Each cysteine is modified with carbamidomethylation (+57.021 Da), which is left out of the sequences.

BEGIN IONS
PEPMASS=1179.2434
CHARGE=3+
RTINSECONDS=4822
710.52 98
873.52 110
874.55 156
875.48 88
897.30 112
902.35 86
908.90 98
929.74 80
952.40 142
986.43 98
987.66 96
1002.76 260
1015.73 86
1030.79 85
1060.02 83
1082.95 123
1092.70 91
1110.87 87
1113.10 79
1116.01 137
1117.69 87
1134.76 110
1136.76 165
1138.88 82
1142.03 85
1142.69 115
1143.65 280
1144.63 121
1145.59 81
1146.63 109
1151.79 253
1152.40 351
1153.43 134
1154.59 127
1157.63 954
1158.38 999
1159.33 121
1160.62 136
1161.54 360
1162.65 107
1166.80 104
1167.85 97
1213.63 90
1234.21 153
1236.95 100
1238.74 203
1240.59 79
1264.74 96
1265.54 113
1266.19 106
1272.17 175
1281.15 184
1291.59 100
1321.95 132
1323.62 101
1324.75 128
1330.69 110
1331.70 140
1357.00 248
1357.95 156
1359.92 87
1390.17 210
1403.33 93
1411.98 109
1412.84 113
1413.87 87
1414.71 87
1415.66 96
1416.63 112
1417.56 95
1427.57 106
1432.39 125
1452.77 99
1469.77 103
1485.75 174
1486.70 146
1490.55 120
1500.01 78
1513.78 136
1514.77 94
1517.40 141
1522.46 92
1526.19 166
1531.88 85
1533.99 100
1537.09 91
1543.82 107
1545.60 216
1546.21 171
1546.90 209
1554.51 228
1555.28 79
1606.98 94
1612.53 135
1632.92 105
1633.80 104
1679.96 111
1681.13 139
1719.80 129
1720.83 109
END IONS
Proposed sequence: KLADQCTGLQ[Deamidated]GFLVFHSFGGGTGSGFTSLLM[Oxidation]ER
Confidence: low, 60%
Lower-ranked matches: KLADQ[Deamidated]CTGLQGFLVFHSFGGGTGSGFTSLLM[Oxidation]ER [very low, 15%]; KLADQCTGLQGFLVFHSFGGGTGSGFTSLLM[Oxidation]ER with an M+1 precursor [very low, 10%]
Precursor neutral mass: 3534.708 Da
Annotated peaks for the first candidate: y11 = 1213.63, y15 = 1485.75, y17 = 1719.80, y19^2+ = 1002.76, y25^2+ = 1331.70, y30^2+ = 1612.53, b8 = 874.55, b15 = 1679.96, b16^2+ = 908.90, b17^2+ = 952.40, b20^2+ = 1082.95, b24^2+ = 1234.21, b13-18 = 1415.66, b8 isotope = 875.48, y17 isotope = 1720.83

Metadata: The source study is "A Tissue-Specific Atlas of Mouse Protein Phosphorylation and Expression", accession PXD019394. Species sampled: Mus musculus. enzyme=trypsin. Measured on LTQ Orbitrap (CID). The fragment scans are low resolution (about ±0.5 m/z).